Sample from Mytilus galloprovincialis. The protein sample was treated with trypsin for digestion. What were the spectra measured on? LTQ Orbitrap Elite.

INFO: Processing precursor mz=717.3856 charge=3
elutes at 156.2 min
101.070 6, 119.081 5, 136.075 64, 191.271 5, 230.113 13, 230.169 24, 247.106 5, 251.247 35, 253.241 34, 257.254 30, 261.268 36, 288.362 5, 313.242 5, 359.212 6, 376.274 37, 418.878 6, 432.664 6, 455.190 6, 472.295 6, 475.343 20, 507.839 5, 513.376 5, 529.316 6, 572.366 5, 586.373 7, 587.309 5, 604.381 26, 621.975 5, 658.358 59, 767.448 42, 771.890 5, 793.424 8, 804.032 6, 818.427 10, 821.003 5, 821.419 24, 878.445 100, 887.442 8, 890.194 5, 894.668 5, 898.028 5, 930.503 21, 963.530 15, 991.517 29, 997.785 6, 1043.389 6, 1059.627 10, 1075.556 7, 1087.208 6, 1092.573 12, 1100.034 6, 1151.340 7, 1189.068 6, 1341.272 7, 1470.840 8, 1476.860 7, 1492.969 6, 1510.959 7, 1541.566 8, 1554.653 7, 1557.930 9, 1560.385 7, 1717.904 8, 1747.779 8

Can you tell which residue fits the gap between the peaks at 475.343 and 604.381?
The residue matching the gap of 129.038 is glutamate (E), residue mass 129.043.

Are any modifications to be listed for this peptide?
Yes, a TMT 6/10/11-plex tag on the N-terminus and a TMT 6/10/11-plex tag on K14.

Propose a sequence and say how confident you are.
[+229.1629]-ELGEYGITQYYEVK[+229.1629], probability 99%

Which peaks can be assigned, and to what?
| m/z | ion |
|---|---|
| 878.445 | b6+ |
| 136.075 | immonium Y |
| 658.358 | b4+ |
| 767.448 | y4+ |
| 376.274 | y1+ |
| 991.517 | b7+ |
| 604.381 | y3+ |
| 230.169 | cleaved tag |
| 821.419 | b5+ |
| 930.503 | y5+ |
| 475.343 | y2+ |
| 963.530 | a7+ |
| 230.113 | internal TQ |
| 1092.573 | b8+ |
| 793.424 | a5+ |
| 586.373 | y3-H2O+ |
| 101.070 | immonium Q |
| 455.190 | internal QYY |
| 529.316 | b3+ |
| 359.212 | b1+ |
| 472.295 | b2+ |

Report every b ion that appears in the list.
b1, b2, b3, b4, b5, b6, b7 and b8.

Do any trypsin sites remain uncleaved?
Count: 0.

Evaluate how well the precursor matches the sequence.
Expected m/z 717.3856; deviation 0.0 ppm.

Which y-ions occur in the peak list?
y1, y2, y3, y4 and y5.